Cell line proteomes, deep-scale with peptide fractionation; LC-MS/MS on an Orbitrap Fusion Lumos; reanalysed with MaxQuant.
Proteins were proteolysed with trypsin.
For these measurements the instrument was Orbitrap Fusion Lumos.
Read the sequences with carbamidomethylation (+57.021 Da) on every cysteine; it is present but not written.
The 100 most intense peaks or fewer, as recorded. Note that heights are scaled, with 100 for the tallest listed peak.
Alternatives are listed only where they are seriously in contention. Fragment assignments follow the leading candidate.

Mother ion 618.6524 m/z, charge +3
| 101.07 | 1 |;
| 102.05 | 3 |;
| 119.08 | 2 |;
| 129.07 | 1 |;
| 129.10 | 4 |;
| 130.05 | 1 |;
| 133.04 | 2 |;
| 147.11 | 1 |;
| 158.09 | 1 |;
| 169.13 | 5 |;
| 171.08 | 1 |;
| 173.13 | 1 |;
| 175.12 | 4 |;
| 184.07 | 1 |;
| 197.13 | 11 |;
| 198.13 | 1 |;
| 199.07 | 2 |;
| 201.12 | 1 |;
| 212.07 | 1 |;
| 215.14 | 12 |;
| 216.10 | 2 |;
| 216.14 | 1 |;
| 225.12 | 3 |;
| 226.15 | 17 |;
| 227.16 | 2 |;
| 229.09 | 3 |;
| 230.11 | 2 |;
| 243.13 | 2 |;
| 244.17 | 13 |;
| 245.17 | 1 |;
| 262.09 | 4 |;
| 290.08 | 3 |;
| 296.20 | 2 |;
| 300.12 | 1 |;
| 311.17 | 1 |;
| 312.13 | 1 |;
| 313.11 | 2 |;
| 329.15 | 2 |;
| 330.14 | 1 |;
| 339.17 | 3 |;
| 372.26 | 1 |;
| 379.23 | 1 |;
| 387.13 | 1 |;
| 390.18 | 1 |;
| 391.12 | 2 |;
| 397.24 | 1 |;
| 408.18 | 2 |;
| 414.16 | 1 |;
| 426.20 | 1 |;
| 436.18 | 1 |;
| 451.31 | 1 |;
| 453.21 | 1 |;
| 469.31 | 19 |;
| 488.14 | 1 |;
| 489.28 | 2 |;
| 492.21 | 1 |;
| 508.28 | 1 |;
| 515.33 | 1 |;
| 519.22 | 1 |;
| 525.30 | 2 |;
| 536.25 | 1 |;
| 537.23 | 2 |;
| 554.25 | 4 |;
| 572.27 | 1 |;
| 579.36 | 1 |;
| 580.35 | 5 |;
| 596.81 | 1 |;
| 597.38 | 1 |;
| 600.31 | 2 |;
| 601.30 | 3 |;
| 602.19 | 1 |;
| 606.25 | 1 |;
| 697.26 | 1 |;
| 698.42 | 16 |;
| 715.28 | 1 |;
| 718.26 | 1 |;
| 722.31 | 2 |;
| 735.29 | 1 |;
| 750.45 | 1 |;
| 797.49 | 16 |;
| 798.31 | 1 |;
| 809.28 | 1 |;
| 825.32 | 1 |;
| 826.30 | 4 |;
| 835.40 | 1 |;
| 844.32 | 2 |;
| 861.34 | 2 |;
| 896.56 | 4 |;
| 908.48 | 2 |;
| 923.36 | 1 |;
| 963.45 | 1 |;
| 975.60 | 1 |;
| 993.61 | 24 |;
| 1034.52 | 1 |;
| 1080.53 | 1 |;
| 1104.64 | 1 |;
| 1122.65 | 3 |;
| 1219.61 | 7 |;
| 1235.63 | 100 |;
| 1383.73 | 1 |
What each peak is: [(993.61, "y9"), (469.31, "y4"), (226.15, "y2-18"), (797.49, "y7"), (698.42, "y6"), (244.17, "y2"), (215.14, "a2"), (580.35, "y5-17"), (129.10, "y1-18"), (554.25, "b5-18"), (896.56, "y8"), (102.05, "a1"), (1122.65, "y10"), (225.12, "b2-18"), (339.17, "b3-18"), (844.32, "b7-17"), (296.20, "internal PVV"), (525.30, "internal PVVTQ"), (243.13, "b2"), (861.34, "b7"), (227.16, "y2-18 M+1"), (133.04, "imm. C(cam)"), (245.17, "y2 M+1"), (372.26, "y3"), (216.14, "a2 M+1"), (330.14, "internal NNT"), (312.13, "internal NNT-18"), (101.07, "imm. Q"), (572.27, "b5"), (715.28, "b6-17"), (387.13, "internal CEP"), (975.60, "y9-18"), (147.11, "y1"), (1104.64, "y10-18"), (453.21, "b4-18"), (397.24, "internal PVVT"), (1383.73, "y12"), (451.31, "y4-18")]
Proposed peptide: ELNNTCEPVVTQPKPK, 0.99
Chemical formula: C79H132N22O27S | Theoretical neutral mass: 1852.9353 Da | Precursor mass error: +0.0 ppm | Cleavages seen: 12 of 15 | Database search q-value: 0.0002 | Observed mass: 1852.935 Da